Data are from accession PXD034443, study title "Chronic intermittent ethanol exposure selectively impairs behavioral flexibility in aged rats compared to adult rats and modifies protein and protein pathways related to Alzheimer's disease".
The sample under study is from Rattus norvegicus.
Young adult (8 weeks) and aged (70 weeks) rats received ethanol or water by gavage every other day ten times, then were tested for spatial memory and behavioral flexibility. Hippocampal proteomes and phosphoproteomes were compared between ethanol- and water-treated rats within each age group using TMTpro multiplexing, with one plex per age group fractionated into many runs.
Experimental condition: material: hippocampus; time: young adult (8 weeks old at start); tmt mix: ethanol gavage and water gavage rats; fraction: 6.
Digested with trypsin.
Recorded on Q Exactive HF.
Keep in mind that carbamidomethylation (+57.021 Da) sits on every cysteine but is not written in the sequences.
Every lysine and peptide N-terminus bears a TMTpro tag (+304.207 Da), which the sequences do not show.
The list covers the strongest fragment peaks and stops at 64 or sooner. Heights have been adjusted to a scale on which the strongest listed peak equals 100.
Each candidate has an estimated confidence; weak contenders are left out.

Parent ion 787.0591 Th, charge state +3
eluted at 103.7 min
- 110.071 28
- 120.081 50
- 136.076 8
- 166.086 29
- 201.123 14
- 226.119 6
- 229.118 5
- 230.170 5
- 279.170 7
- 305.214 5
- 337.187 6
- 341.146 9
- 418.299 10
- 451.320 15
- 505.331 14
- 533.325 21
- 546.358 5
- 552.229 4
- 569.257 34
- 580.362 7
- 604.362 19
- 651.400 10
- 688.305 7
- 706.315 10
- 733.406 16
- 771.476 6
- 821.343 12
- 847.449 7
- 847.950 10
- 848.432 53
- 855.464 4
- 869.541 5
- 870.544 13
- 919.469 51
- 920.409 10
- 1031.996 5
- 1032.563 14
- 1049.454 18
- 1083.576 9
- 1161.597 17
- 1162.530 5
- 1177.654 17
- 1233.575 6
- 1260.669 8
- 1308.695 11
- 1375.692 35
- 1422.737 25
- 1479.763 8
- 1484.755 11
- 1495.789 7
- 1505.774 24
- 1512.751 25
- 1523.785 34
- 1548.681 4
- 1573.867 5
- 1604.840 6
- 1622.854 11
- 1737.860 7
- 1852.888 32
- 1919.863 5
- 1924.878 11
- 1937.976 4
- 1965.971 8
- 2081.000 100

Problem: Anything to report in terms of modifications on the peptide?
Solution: None to report.

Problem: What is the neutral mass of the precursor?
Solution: 2358.155 Da, where the mass equals 3 times (m/z − 1.00728).

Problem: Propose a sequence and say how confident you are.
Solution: {"LDAEDAIEVDHPQDLDIF": "very high"}

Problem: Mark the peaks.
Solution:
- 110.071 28 H immonium
- 120.081 50 F immonium
- 136.076 8 ?
- 166.086 29 y1
- 201.123 14 int(EV-CO)
- 226.119 6 int(PQ)
- 229.118 5 int(EV)
- 230.170 5 ?
- 279.170 7 y2
- 305.214 5 intact tag
- 337.187 6 ?
- 341.146 9 int(PQD)
- 418.299 10 b1
- 451.320 15 ?
- 505.331 14 a2
- 533.325 21 b2
- 546.358 5 ?
- 552.229 4 ?
- 569.257 34 int(PQDLD)
- 580.362 7 ?
- 604.362 19 b3
- 651.400 10 ?
- 688.305 7 ?
- 706.315 10 ?
- 733.406 16 b4
- 771.476 6 ?
- 821.343 12 ?
- 847.449 7 ?
- 847.950 10 ?
- 848.432 53 b5
- 855.464 4 ?
- 869.541 5 ?
- 870.544 13 ?
- 919.469 51 b6
- 920.409 10 ?
- 1031.996 5 b16-H2O++
- 1032.563 14 ?
- 1049.454 18 ?
- 1083.576 9 ?
- 1161.597 17 b8
- 1162.530 5 ?
- 1177.654 17 ?
- 1233.575 6 ?
- 1260.669 8 b9
- 1308.695 11 ?
- 1375.692 35 b10
- 1422.737 25 ?
- 1479.763 8 ?
- 1484.755 11 a11
- 1495.789 7 ?
- 1505.774 24 ?
- 1512.751 25 b11
- 1523.785 34 ?
- 1548.681 4 ?
- 1573.867 5 ?
- 1604.840 6 ?
- 1622.854 11 ?
- 1737.860 7 b13
- 1852.888 32 b14
- 1919.863 5 ?
- 1924.878 11 ?
- 1937.976 4 a15
- 1965.971 8 b15
- 2081.000 100 b16

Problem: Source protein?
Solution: Phosphorylated adapter RNA export protein (Phax, Q63068), residues 368 to 385.

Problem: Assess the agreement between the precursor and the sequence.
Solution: Referenced to the computed m/z of 787.0590, the error is +0.1 ppm.

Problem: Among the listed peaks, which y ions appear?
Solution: y1 and y2.